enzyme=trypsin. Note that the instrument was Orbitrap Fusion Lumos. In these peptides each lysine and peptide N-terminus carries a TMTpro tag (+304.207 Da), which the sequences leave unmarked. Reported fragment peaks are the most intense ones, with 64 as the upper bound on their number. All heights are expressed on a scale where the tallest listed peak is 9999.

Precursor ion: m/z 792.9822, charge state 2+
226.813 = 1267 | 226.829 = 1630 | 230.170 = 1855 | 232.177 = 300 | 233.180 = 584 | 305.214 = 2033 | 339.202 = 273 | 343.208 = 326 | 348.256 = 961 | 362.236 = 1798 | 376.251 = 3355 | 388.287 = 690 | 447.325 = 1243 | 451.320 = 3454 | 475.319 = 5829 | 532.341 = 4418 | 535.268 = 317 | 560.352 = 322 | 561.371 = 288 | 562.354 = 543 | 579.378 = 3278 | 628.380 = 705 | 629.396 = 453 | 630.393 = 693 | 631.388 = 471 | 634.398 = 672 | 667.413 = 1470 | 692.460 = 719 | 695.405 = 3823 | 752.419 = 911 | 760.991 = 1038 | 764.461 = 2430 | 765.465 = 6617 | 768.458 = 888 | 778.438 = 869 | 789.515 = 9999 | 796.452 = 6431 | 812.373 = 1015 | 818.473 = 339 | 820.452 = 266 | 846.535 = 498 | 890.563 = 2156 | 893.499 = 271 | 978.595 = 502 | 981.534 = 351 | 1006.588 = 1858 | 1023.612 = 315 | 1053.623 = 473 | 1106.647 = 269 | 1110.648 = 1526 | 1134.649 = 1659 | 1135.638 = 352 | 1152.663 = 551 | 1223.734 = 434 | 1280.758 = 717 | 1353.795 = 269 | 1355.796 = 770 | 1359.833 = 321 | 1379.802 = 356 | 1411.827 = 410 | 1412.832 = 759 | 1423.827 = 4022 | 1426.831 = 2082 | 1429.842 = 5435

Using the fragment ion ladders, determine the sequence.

The precursor has m/z 792.9822 and charge 2+, which gives a neutral mass of 1583.950 Da.

y series, C-terminal end first, starting from the mass of water plus a proton (19.018):
y1 451.320: +432.302 = K(+304.21)
y2 579.378: +128.058 = Q
y3 692.460: +113.082 = L/I
y4 789.515: +97.055 = P
y5 890.563: +101.048 = T
y6 1053.623: +163.060 = Y
y7 1110.648: +57.025 = G
y8 1223.734: +113.086 = L/I
Last y ion to MH+: 361.22 = G with the terminal +304.21

From a start of one proton (1.007), the b ions read from the N-terminal end:
b1 362.236: +361.229 = G with the terminal +304.21
b2 475.319: +113.083 = L/I
b3 532.341: +57.022 = G
b4 695.405: +163.064 = Y
b5 796.452: +101.047 = T
b6 893.499: +97.047 = P
b7 1006.588: +113.089 = L/I
b8 1134.649: +128.061 = Q
Subtracting water and the last b ion from MH+: 432.30 = K(+304.21)

Peptide match GLGYTPIQK; calc. mass 1583.953 Da. Note that the steps do not separate L from I.

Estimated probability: 99%
Assigned peaks: 451.320 [y1], 579.378 [y2], 692.460 [y3], 789.515 [y4], 890.563 [y5], 1053.623 [y6], 1110.648 [y7], 1223.734 [y8], 362.236 [b1], 475.319 [b2], 532.341 [b3], 695.405 [b4], 796.452 [b5], 893.499 [b6], 1006.588 [b7], 1134.649 [b8], 561.371 [y2-18], 562.354 [y2-17], 778.438 [b5-18], 447.325 [a2], 667.413 [a4], 768.458 [a5], 978.595 [a7], 1106.647 [a8], 339.202 [PIQ internal], 305.214 [cleaved tag]